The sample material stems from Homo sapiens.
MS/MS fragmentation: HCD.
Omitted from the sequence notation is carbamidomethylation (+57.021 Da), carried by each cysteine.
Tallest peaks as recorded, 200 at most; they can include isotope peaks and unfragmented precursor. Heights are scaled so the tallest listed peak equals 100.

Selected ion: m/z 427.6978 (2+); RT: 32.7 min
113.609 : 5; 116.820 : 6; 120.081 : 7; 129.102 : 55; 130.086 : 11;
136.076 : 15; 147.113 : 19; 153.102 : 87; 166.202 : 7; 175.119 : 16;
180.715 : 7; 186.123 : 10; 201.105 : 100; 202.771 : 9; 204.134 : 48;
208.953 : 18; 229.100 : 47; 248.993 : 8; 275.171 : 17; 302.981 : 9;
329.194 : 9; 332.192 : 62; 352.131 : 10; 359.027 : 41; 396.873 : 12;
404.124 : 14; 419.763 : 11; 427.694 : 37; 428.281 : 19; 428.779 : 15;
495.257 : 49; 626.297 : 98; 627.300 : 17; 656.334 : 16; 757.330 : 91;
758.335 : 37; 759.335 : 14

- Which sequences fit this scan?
  PMMYGAGK - 99%

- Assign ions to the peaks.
  129.10 [y1-H2O], 130.09 [y1-NH3], 136.08 [imm. Y], 147.11 [y1], 186.12 [y2-H2O], 201.11 [a2], 204.13 [y2], 229.10 [b2], 275.17 [y3], 332.19 [y4], 352.13 [int MYG], 495.26 [y5], 626.30 [y6], 627.30 [y6 M+1], 757.33 [y7], 758.34 [y7 M+1], 759.34 [y7 M+2]

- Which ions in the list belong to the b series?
  b2.

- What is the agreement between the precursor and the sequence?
  Taking 427.6986 as the calculated m/z, the error equals -1.9 ppm.

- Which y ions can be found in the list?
  y1, y2, y3, y4, y5, y6 and y7.